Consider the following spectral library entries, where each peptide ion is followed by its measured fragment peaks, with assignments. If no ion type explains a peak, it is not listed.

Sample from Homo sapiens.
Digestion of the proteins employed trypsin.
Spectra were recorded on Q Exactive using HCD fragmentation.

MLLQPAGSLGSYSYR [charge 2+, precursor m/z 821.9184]
136.076,213 "imm(Y)" | 141.102,93 "int(PA-CO)" | 143.118,102 "int(LG-CO)" | 169.097,108 "int(PA)" |
171.113,80 "int(LG)" | 175.119,318 "y1" | 199.180,67 "int(LL-CO)" | 201.123,61 "int(SL)" |
217.136,737 "a2" | 226.118,122 "int(QP)" | 227.174,70 "int(LL)" | 242.149,207 "int(LQ)" |
245.131,788 "b2" | 358.215,186 "b3" | 634.312,109 "y12-H2O(2+)" | 732.334,154 "y6" |
989.468,184 "y9" | 1060.502,102 "y10" | 1139.547,95 "y11-H2O" | 1157.558,999 "y11" |
1268.595,98 "y12-NH3" | 1285.620,92 "y12"
P(correct): 99%

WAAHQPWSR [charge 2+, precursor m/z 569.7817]
84.045,96 "imm(Q-NH3)" | 101.071,108 "imm(Q)" | 110.071,661 "imm(H)" | 112.087,172 "imm(R-NH3)" |
157.108,78 "y1-H2O" | 158.095,186 "y1-NH3" | 159.091,598 "imm(W)" | 175.119,650 "y1" |
181.108,112 "int(AH-CO)" | 209.103,218 "int(AH)" | 230.129,203 "a2" | 245.126,102 "y2-NH3" |
258.122,194 "b2" | 266.124,201 "int(HQ)" | 280.139,86 "int(AAH)" | 284.138,142 "int(PW)" |
337.161,92 "b6-H2O(2+)" | 405.701,138 "y6(2+)" | 466.222,137 "b4" | 528.259,135 "y4-NH3" |
545.282,999 "y4" | 561.268,127 "p-NH3(2+)" | 577.250,105 "b5-NH3" | 655.331,115 "y5-H2O" |
656.322,159 "y5-NH3" | 673.342,289 "y5" | 810.403,170 "y6" | 881.436,219 "y7" |
952.468,89 "y8"
P(correct): 99%

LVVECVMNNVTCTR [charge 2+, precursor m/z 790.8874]
158.092,105 "y1-NH3" | 175.119,405 "y1" | 185.165,993 "a2" | 213.159,999 "b2" |
312.227,109 "b3" | 332.126,376 "int(VEC)" | 379.175,64 "y3" | 431.194,188 "int(VVEC)" |
480.223,208 "y4" | 693.337,155 "y6" | 807.380,324 "y7" | 938.423,458 "y8" |
1037.489,173 "y9" | 1140.493,375 "y10" | 1269.542,280 "y11" | 1368.608,251 "y12"
P(correct): 99%

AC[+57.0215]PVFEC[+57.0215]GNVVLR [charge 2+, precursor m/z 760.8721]
120.081,999 "imm(F)" | 133.043,484 "imm(C(cam))" | 175.119,749 "y1" | 232.075,144 "b2" |
288.202,116 "y2" | 329.127,244 "b3" | 344.194,116 "int(PVF)" | 387.270,135 "y3" |
486.341,117 "y4" | 657.406,275 "y6" | 817.437,593 "y7" | 946.478,632 "y8" |
1093.544,941 "y9" | 1192.620,197 "y10" | 1289.657,135 "y11"
P(correct): 99%